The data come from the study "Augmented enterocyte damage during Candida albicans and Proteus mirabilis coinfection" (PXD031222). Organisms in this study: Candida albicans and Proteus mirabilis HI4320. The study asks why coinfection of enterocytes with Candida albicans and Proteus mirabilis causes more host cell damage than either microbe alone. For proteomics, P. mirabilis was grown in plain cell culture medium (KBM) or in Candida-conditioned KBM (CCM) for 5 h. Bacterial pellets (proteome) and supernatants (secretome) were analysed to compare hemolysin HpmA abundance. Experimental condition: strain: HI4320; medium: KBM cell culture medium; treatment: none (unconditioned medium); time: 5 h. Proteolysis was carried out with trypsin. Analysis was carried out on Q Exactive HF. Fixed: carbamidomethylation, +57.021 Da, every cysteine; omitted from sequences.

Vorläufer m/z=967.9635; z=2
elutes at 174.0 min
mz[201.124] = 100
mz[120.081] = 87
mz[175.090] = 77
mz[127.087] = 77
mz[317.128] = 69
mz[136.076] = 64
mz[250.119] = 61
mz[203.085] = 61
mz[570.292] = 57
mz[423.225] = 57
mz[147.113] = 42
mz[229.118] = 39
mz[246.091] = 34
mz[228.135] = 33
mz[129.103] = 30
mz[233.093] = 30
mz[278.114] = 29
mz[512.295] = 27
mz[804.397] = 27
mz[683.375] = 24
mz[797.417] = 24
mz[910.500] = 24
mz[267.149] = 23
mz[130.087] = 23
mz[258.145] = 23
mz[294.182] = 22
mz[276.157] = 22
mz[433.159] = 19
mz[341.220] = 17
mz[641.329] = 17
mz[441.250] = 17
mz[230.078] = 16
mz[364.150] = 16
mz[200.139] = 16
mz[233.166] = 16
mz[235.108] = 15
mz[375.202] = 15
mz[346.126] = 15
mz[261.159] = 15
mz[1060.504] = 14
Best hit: AMNYSTEDILNLFFEK [confident, 99%]
Modified residues: none
Calculated monoisotopic mass: 1933.9132 Da
Share of listed intensity explained: 70%
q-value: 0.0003
Protein: DNA-directed RNA polymerase subunit beta (rpoB, B4EYU9)
Position in protein: 212-227
Organism: Proteus mirabilis
Observed mass: 1933.912 Da
Residues whose order the peaks leave open: A1-M2, Y4-D8
Peaks accounted for:
m/z 120.081: immonium F
m/z 129.103: y1-H2O
m/z 130.087: y1-NH3
m/z 136.076: immonium Y
m/z 147.113: y1
m/z 175.090: a2
m/z 200.139: internal LN-CO
m/z 203.085: b2
m/z 228.135: internal LN
m/z 233.166: internal LF-CO
m/z 246.091: internal MN
m/z 250.119: internal NY-CO
m/z 258.145: y2-H2O
m/z 261.159: internal LF
m/z 276.157: y2
m/z 278.114: internal NY
m/z 317.128: b3
m/z 341.220: internal ILN
m/z 346.126: internal TED
m/z 375.202: internal NLF
m/z 423.225: y3
m/z 433.159: internal STED
m/z 512.295: y8^2
m/z 570.292: y4
m/z 683.375: y5
m/z 797.417: y6
m/z 910.500: y7
Likely also present: DLNDFGTINAAYEAFFK, 2+, precursor 968.46. Ions: b2 229.118, y2 294.182, y3 441.250, y5 641.329, y6 804.397, y9 1060.504